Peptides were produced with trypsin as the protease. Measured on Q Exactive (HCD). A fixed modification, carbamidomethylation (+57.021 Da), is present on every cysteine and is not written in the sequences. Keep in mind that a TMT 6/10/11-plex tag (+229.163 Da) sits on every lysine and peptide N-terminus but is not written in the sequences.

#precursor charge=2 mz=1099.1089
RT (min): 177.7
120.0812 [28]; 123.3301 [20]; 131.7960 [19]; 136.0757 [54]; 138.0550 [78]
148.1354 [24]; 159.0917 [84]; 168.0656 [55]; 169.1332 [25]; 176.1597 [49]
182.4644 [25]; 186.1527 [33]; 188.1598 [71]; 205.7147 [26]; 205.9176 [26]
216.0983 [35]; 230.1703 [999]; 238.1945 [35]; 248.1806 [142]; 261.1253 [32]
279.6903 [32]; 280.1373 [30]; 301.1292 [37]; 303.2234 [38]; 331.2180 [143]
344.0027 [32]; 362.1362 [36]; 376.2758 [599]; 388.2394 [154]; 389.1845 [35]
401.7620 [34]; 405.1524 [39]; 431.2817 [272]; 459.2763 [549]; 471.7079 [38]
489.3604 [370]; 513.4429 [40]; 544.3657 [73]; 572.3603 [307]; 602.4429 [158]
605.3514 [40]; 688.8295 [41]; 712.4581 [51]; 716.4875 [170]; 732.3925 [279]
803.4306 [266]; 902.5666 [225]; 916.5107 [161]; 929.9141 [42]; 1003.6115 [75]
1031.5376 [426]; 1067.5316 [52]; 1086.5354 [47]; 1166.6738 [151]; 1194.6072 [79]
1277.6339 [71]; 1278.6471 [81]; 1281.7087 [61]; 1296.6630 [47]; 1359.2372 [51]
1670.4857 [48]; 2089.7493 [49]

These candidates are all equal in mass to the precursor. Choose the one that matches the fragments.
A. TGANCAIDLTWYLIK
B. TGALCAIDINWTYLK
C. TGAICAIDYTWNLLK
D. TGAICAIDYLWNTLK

It is C, TGAICAIDYTWNLLK. Looking at matched b and y ions, we get 6 for A, 12 for B, 17 for C and 14 for D.

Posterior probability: 0.99
Fragment annotation: 376.2758 [y1]; 489.3604 [y2]; 602.4429 [y3]; 716.4875 [y4]; 902.5666 [y5]; 1003.6115 [y6]; 1166.6738 [y7]; 1281.7087 [y8]; 331.2180 [b1]; 388.2394 [b2]; 459.2763 [b3]; 572.3603 [b4]; 732.3925 [b5]; 803.4306 [b6]; 916.5107 [b7]; 1031.5376 [b8]; 1194.6072 [b9]; 1277.6339 [b10-H2O]; 303.2234 [a1]; 431.2817 [a3]; 544.3657 [a4]; 301.1292 [int(WN)]; 136.0757 [imm Y]; 159.0917 [imm W]; 230.1703 [whole tag]; 1278.6471 [b10-H2O 13C]